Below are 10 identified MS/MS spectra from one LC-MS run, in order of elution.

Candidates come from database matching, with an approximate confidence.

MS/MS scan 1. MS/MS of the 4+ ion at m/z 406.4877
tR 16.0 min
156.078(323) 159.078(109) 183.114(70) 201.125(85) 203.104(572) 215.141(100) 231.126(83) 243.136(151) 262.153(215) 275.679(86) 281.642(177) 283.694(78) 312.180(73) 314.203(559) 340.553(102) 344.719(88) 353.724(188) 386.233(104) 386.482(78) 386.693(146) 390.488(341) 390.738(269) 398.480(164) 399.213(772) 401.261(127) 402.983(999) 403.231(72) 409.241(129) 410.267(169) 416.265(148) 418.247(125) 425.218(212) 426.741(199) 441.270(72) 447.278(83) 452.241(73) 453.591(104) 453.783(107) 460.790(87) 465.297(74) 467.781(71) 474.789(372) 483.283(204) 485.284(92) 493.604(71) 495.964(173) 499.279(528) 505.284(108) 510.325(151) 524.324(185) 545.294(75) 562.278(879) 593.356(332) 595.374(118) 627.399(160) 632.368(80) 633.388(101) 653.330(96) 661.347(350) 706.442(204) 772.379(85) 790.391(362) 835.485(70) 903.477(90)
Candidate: M(+15.99)LRQIIGQAKKHPS
Est. probability: 90%
Precursor mass error: +8.0 ppm | Share of listed intensity explained: 16%
Labelled peaks: y2 at 203.104, b6 2+ at 386.233, prec-CH4SO 4+ at 390.488, prec-CH4SO 4+ iso1 at 390.738, y8 2+ at 426.741, y9 2+ at 483.283, b9-H2O 2+ at 505.284, b4 at 545.294, b11-H2O 2+ at 633.388

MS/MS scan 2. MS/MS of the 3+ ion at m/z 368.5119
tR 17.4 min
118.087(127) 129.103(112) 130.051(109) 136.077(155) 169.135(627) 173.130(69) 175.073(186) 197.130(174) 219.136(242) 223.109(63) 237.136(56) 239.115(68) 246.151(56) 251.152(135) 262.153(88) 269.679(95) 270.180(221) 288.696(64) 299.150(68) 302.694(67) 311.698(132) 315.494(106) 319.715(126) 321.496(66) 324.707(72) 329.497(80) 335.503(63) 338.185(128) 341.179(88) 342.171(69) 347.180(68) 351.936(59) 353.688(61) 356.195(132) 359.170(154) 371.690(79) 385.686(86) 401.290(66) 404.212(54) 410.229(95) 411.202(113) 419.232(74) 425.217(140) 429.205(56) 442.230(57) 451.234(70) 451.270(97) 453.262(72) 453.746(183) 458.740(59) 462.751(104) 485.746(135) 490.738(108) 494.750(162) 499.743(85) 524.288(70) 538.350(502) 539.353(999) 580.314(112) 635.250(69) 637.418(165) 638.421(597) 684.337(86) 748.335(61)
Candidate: DSRM(+15.99)EIHTV
Est. probability: 99%
Precursor mass error: +5.6 ppm | Share of listed intensity explained: 24%
Labelled peaks: y1 at 118.087, a2 at 175.073, y2 at 219.136, y3-H2O at 338.185, prec-CH4SO 3+ at 347.180, y3 at 356.195, b3 at 359.170, y7-CH4SO 2+ at 419.232, y7-H2O 2+ at 442.230, y7 2+ at 451.234, y4-H2O at 451.270, y8-CH4SO 2+ at 462.751, y8-H2O 2+ at 485.746, y8 2+ at 494.750, y5-H2O at 580.314, b5 at 635.250, b6-CH4SO at 684.337, b6 at 748.335

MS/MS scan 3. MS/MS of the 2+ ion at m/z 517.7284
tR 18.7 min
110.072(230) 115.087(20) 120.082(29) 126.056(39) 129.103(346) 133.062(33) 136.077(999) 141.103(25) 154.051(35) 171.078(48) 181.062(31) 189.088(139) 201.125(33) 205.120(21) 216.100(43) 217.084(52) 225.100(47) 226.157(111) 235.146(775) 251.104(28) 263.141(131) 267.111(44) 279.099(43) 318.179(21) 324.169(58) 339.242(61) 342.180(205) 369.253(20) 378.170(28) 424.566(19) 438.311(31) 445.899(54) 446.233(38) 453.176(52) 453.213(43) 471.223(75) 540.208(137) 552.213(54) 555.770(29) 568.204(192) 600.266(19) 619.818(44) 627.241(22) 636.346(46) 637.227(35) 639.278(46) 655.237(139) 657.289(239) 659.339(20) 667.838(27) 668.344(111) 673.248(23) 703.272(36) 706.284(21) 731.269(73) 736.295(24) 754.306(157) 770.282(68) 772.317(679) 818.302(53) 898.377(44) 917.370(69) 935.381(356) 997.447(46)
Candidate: VYDGEEHSV
Est. probability: 99%
Precursor mass error: +6.8 ppm | Share of listed intensity explained: 64%
Labelled peaks: imm H at 110.072, imm Y at 136.077, y2 at 205.120, int(HS) at 225.100, a2 at 235.146, int(YD-CO) at 251.104, b2 at 263.141, int(EH) at 267.111, int(YD) at 279.099, y3-H2O at 324.169, y3 at 342.180, b3 at 378.170, int(GEEH) at 453.176, y4-H2O at 453.213, y4 at 471.223, y5 at 600.266, y6-H2O at 639.278, y6 at 657.289, y7-H2O at 754.306, y7 at 772.317, b8 at 917.370, y8 at 935.381

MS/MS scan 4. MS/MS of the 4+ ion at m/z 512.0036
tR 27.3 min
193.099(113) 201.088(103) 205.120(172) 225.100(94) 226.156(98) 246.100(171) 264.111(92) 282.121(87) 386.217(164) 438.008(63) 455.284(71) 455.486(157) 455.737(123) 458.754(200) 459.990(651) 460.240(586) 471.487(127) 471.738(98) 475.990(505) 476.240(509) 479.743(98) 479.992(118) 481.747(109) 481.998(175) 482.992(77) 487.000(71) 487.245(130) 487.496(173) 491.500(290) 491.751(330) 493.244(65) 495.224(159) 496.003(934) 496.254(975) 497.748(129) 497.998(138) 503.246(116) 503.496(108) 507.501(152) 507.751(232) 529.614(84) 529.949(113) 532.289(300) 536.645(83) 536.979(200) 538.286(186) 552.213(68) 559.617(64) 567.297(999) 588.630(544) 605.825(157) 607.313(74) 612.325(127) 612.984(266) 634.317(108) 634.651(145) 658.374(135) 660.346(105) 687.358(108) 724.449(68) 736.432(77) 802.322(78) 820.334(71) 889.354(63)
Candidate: GSHSM(+15.99)RYFFTSVSRPGRG
Est. probability: 90%
Precursor mass error: +7.6 ppm | Share of listed intensity explained: 44%
Labelled peaks: b3-H2O at 264.111, b3 at 282.121, y4 at 386.217, y9 2+ at 458.754, y16 4+ at 475.990, y16 4+ iso1 at 476.240, prec-CH4SO 4+ at 496.003, prec-CH4SO 4+ iso1 at 496.254, y17 4+ at 497.748, y17 4+ iso1 at 497.998, prec-H2O 4+ at 507.501, prec-NH3 4+ at 507.751, y10 2+ at 532.289, y14 3+ at 559.617, y15 3+ at 588.630, y11 2+ at 605.825, y6-NH3 at 612.325, y16 3+ at 634.317, y16 3+ iso1 at 634.651, y12 2+ at 687.358

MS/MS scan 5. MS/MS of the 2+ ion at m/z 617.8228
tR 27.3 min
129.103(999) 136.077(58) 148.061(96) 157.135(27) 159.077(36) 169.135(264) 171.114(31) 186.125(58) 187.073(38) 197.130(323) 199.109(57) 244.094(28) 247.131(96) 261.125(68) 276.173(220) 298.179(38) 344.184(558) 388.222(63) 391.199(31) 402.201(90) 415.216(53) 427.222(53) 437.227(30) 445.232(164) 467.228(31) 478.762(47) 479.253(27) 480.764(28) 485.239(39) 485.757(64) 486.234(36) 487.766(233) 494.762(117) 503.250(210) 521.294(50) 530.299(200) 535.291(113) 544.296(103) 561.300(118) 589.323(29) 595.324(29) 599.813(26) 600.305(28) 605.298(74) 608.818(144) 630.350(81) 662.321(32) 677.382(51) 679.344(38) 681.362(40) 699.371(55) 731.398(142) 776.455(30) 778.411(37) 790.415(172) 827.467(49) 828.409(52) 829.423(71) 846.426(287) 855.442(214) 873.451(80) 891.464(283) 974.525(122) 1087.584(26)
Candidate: (+42.01)-AFKDTGKTPVE
Est. probability: 99%
Precursor mass error: +5.6 ppm | Share of listed intensity explained: 65%
Labelled peaks: y1 at 148.061, int(TG) at 159.077, int(PV-CO) at 169.135, int(TP-CO) at 171.114, int(GK) at 186.125, int(PV) at 197.130, int(TP) at 199.109, y2 at 247.131, b2 at 261.125, int(FK) at 276.173, int(TPV) at 298.179, y3 at 344.184, int(TGKT) at 388.222, int(FKD) at 391.199, int(KDTG) at 402.201, y4-H2O at 427.222, b8-H2O 2+ at 437.227, y4 at 445.232, y9-H2O 2+ at 478.762, y9-NH3 2+ at 479.253, b9-H2O 2+ at 485.757, b4-H2O at 486.234, y9 2+ at 487.766, b9 2+ at 494.762, b10-H2O 2+ at 535.291, b10 2+ at 544.296, y10 2+ at 561.300, b5 at 605.298, prec-H2O 2+ at 608.818, y6 at 630.350, b6 at 662.321, y7 at 731.398, b7 at 790.415, y8-H2O at 828.409, y8 at 846.426, b8-H2O at 873.451, b8 at 891.464, y9 at 974.525, b10 at 1087.584

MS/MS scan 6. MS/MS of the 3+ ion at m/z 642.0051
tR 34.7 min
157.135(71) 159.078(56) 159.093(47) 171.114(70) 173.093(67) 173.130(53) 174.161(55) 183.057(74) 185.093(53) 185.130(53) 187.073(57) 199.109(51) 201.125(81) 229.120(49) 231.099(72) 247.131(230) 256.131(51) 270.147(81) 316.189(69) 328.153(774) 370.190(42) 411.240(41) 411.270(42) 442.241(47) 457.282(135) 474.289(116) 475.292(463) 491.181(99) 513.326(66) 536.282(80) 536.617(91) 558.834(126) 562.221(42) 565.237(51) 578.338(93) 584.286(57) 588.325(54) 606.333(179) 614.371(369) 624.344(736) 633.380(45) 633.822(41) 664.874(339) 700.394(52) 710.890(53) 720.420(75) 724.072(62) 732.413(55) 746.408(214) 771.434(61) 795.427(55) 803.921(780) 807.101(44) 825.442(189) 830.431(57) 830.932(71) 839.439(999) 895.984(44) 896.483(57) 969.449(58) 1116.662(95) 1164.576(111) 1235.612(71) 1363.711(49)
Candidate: GEKKAYVRLAPDYDALD
Est. probability: 90%
Precursor mass error: +10.2 ppm | Share of listed intensity explained: 40%
Labelled peaks: a2 at 159.078, b2 at 187.073, y2-H2O at 229.120, y2 at 247.131, int(EKKA) at 457.282, int(PDYD) at 491.181, b10 2+ at 558.834, int(PDYDA) at 562.221, b12 2+ at 664.874, b13 2+ at 746.408, b14 2+ at 803.921, b15-H2O 2+ at 830.431, b15-NH3 2+ at 830.932, b15 2+ at 839.439, b16 2+ at 895.984, b16 2+ iso1 at 896.483, b10 at 1116.662

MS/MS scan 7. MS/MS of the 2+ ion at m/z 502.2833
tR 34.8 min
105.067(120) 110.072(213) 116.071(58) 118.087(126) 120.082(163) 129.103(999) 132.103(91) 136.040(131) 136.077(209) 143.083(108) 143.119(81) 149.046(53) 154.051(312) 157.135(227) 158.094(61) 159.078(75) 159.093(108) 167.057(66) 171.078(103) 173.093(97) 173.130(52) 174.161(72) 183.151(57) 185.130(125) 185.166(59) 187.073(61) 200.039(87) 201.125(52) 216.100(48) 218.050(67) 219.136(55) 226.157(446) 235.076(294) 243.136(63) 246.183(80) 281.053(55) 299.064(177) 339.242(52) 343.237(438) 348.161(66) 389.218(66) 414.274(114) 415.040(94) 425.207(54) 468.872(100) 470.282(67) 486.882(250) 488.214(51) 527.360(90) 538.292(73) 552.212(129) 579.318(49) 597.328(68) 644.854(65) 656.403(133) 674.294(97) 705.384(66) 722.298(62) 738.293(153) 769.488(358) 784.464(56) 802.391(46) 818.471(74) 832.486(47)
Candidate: SM(+15.99)LELAPKV
Est. probability: 99%
Precursor mass error: +10.0 ppm | Share of listed intensity explained: 24%
Labelled peaks: y1 at 118.087, b2-CH4SO at 171.078, b2 at 235.076, y2 at 246.183, y3 at 343.237, b3 at 348.161, y4 at 414.274, prec-CH4SO 2+ at 470.282, y5 at 527.360, b6-CH4SO at 597.328, y6 at 656.403, y7 at 769.488

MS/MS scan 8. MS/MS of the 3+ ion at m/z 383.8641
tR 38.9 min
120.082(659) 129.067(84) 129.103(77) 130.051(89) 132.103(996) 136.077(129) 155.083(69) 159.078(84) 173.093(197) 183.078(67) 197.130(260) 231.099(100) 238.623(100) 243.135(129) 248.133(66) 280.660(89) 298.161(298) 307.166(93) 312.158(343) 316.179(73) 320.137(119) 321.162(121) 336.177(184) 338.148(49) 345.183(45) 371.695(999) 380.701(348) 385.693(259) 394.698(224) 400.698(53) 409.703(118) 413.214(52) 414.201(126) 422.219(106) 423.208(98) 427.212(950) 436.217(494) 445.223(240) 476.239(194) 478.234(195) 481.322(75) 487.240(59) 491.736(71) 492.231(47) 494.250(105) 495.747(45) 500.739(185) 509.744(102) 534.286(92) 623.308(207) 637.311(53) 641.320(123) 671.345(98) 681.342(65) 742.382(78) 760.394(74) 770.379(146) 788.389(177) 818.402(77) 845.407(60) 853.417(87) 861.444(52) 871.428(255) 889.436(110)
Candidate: EAHRFFTEI
Est. probability: 99%
Precursor mass error: +7.8 ppm | Share of listed intensity explained: 51%
Labelled peaks: imm F at 120.082, y1 at 132.103, a2 at 173.093, b2-H2O at 183.078, int(TE) at 231.099, b4-H2O 2+ at 238.623, y2-H2O at 243.135, b5-H2O 2+ at 312.158, b3-H2O at 320.137, b5 2+ at 321.162, b3 at 338.148, b6-H2O 2+ at 385.693, b6 2+ at 394.698, b7-H2O 2+ at 436.217, b7 2+ at 445.223, b4-H2O at 476.239, b4 at 494.250, b8-H2O 2+ at 500.739, b8 2+ at 509.744, b5-H2O at 623.308, b5 at 641.320, a6 at 760.394, b6-H2O at 770.379, b6 at 788.389, a7 at 861.444, b7-H2O at 871.428, b7 at 889.436

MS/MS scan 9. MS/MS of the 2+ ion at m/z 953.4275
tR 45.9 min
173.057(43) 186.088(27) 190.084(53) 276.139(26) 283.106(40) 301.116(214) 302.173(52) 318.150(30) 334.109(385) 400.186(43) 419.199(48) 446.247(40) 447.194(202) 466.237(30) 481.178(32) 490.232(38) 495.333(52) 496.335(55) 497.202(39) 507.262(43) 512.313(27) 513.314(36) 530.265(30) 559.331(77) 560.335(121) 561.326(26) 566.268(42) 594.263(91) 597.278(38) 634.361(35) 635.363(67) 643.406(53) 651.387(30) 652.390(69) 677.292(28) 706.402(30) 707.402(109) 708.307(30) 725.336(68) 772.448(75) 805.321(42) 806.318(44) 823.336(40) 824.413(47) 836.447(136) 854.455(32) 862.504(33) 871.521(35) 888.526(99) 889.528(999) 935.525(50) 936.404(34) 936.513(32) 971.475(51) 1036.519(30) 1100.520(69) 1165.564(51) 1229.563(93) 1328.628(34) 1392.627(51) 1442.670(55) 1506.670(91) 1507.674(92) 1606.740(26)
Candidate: DGQVNYEEFVQMM(+15.99)TAK
Est. probability: 95%
Precursor mass error: +6.3 ppm | Share of listed intensity explained: 27%
Labelled peaks: b2 at 173.057, b3-H2O at 283.106, b3 at 301.116, y3-NH3 at 302.173, b4 at 400.186, y4 at 466.237, b5-NH3 at 497.202, y5 at 597.278, b6 at 677.292, y6-NH3 at 708.307, y6 at 725.336, y7 at 824.413, y8 at 971.475, y9-CH4SO at 1036.519, y9 at 1100.520, y10-CH4SO at 1165.564, y10 at 1229.563, y11-CH4SO at 1328.628, y11 at 1392.627, y12-CH4SO at 1442.670, y12 at 1506.670, y12 iso1 at 1507.674

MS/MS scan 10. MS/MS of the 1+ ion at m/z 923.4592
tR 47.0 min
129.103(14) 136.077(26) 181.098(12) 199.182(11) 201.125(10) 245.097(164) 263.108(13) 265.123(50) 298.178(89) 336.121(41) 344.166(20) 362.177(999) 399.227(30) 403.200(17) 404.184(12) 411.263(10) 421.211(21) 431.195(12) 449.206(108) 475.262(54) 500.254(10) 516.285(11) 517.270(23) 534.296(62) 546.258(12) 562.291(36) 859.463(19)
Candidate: LGYDLPM(+15.99)V
Est. probability: 90%
Precursor mass error: +5.3 ppm | Share of listed intensity explained: 91%
Labelled peaks: imm Y at 136.077, y2-CH4SO at 201.125, int(PM(+15.99)) at 245.097, y2 at 265.123, y3-CH4SO at 298.178, int(GYD) at 336.121, y3-H2O at 344.166, y3 at 362.177, y4-CH4SO at 411.263, a4 at 421.211, b4-H2O at 431.195, b4 at 449.206, y4 at 475.262, a5 at 534.296, b5 at 562.291, prec-CH4SO at 859.463

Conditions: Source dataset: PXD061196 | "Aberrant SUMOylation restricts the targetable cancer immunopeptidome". The origin of the sample is Homo sapiens. Cells lysed in 1% CHAPS; HLA-A/B/C complexes immunopurified with W6/32 antibody, peptides eluted with 1% TFA, C18 desalted; nano-LC-MS/MS data-dependent acquisition on Orbitrap, unspecific Byonic search with netMHCpan binding assignment. The sample: strain: Karpas-1106P; material: cells (cell line); health: primary mediastinal large B-cell lymphoma; extract: HLA class-I bound peptides (W6/32 immunopurification). These are peptides measured without any protease digest. Instrument: Q Exactive, HCD.